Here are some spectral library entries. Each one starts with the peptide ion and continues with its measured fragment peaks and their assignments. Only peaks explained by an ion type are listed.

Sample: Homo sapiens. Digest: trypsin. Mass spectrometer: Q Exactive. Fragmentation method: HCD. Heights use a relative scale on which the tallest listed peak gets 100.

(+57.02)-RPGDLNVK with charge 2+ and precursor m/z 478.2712
246.181 16 y2
473.308 13 y4
483.230 73 b4
596.317 43 b5
682.360 12 a6
710.357 100 b6
742.403 12 y7
781.431 47 a7
809.422 16 b7
Match confidence: high